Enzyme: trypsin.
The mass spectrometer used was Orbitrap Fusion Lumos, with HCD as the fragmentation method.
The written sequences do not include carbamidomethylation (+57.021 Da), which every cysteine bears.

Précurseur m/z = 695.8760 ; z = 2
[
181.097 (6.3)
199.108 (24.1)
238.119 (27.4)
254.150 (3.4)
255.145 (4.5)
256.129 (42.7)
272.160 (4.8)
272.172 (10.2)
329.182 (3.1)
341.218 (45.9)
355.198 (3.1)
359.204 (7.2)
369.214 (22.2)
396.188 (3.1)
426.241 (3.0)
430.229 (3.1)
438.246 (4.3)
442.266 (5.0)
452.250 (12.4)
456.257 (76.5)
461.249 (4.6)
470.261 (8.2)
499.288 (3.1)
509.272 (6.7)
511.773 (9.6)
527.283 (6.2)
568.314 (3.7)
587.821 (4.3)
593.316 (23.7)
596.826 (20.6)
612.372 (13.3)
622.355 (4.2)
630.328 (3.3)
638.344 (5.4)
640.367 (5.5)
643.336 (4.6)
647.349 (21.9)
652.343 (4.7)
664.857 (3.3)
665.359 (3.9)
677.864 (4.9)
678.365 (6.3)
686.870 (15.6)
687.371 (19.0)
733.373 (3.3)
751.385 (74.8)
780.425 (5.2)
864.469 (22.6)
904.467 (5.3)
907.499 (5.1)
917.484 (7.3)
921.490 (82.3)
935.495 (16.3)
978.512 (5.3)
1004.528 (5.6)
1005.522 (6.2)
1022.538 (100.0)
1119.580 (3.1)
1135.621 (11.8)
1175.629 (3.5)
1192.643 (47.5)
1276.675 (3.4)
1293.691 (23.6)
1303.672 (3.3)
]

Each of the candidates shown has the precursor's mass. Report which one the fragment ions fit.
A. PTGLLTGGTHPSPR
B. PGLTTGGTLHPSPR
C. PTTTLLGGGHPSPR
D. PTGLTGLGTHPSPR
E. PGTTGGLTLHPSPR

Answer: D
In terms of matched b and y ions, the counts are 19 for A, 16 for B, 11 for C, 24 for D and 11 for E.

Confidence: 0.99
Marked peaks: b2-H2O 181.097, b2 199.108, b3-H2O 238.119, int(TGL-H2O) 254.150, y2-NH3 255.145, b3 256.129, int(TGL) 272.160, y2 272.172, int(GLTG) 329.182, a4 341.218, y3 359.204, b4 369.214, y4-H2O 438.246, a5 442.266, b5-H2O 452.250, y4 456.257, y9^2 461.249, b5 470.261, a6 499.288, b6-H2O 509.272, y10^2 511.773, b6 527.283, y11^2 568.314, y12-H2O^2 587.821, y5 593.316, y12^2 596.826, a7 612.372, b7-H2O 622.355, y13-H2O^2 638.344, b7 640.367, y13^2 647.349, precursor-H2O^2 686.870, precursor-H2O^2+i 687.371, y7-H2O 733.373, y7 751.385, b9-H2O 780.425, y8 864.469, y9-NH3 904.467, a10 907.499, b10-H2O 917.484, y9 921.490, b10 935.495, y10-H2O 1004.528, y10 1022.538, b12 1119.580, y11 1135.621, y12 1192.643, y13-NH3 1276.675, y13 1293.691